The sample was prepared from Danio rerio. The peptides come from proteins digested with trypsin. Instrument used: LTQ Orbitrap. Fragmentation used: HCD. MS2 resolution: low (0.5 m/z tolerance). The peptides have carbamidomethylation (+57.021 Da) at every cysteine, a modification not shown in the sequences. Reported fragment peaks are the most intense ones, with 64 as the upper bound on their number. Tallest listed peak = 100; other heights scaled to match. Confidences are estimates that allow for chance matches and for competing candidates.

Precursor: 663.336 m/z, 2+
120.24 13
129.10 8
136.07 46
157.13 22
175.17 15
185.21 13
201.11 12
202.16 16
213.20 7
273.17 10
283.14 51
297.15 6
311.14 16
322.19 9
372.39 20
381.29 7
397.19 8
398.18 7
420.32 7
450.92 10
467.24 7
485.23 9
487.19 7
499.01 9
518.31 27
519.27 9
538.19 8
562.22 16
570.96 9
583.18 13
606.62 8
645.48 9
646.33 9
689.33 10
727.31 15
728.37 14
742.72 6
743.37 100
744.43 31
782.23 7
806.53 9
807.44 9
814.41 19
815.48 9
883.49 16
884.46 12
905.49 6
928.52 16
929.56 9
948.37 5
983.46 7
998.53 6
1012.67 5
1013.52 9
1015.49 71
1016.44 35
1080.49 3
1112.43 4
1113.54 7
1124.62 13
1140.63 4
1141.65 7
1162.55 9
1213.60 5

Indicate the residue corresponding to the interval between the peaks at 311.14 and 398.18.
The spacing comes out at 87.04. That corresponds to serine (S), residue mass 87.03.

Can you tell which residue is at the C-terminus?
Arginine, symbol R.

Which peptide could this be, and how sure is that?
YFSNAPQPVFR - secure

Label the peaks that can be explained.
y(1)-H2O = 157.13; y(1) = 175.17; a(2) = 283.14; b(2) = 311.14; y(2) = 322.19; y(6)^2 = 372.39; b(3) = 398.18; y(4) = 518.31; y(4) M+1 = 519.27; b(5) = 583.18; y(5) = 646.33; y(6) = 743.37; y(6) M+1 = 744.43; y(7) = 814.41; y(7) M+1 = 815.48; b(8) = 905.49; y(8) = 928.52; y(8) M+1 = 929.56; y(9)-NH3 = 998.53; y(9) = 1015.49; y(9) M+1 = 1016.44; y(10) = 1162.55

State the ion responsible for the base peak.
The signal at m/z 743.37 is annotated y(6): the last 6 residues (PQPVFR), charge 1+.

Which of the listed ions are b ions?
b2, b3, b5 and b8.